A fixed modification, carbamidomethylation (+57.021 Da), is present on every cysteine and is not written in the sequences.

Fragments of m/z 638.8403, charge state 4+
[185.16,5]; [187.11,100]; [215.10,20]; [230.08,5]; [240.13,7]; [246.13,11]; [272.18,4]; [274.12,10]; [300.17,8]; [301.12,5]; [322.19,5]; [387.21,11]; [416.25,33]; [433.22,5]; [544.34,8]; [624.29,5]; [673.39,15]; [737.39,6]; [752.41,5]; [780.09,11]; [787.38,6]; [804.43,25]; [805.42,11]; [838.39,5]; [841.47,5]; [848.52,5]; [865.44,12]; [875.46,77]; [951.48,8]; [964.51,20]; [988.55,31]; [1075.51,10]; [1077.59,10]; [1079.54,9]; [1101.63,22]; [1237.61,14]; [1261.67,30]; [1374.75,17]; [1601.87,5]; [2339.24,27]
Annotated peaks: 187.11 is a2; 875.46 is y8; 416.25 is y4; 988.55 is y9; 1261.67 is y11; 804.43 is y7; 1101.63 is y10; 215.10 is b2; 1374.75 is y12; 673.39 is y6; 780.09 is y20+++; 246.13 is internal-LC-CO; 387.21 is internal-LCL; 274.12 is internal-LC; 1079.54 is b9; 544.34 is y5; 951.48 is b8; 838.39 is b7; 1601.87 is y14
Peptide call: DVMQNHLLQVLCLIAMEKPATK
Confidence: secure
Modifications: only the fixed ones
Elemental formula: C111H190N30O32S3
From protein: Glucose-6-phosphate 1-dehydrogenase (NEMVEDRAFT_v1g246951, A7SRK6)
Residues: 191-212
Organism: Nematostella vectensis

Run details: The sample material stems from Nematostella vectensis. Proteins were digested with trypsin. Spectra from Q Exactive. The software merged each recognised isotope cluster into one peak at charge 1.